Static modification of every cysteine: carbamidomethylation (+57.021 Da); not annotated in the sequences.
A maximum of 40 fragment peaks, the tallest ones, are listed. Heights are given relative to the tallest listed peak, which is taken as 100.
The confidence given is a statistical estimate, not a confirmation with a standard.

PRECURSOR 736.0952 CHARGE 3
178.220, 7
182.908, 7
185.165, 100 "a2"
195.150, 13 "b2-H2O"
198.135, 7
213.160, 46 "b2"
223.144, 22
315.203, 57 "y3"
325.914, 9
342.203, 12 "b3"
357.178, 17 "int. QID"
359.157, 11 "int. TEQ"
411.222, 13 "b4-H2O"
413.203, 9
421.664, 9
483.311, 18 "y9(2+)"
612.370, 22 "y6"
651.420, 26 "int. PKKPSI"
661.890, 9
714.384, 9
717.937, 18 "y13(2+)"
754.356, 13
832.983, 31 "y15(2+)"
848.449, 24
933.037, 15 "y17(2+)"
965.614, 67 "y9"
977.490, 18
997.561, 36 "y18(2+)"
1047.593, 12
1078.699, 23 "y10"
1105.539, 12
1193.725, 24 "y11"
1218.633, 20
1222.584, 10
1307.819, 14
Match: LVESITEQIDIPKKPSIPAK - 90%
Mods: none
Theoretical neutral mass: 2205.2620 Da
Precursor mass error: +0.8 ppm
Species: Flavobacterium johnsoniae

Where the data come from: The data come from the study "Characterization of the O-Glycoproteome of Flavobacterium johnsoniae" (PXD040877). Sample from Flavobacterium johnsoniae UW101. Sample conditions: strain: UW101; extract: SDS-PAGE gel bands, trypsin digest. The protein sample was treated with trypsin for digestion. Spectra were acquired on Orbitrap Fusion Lumos.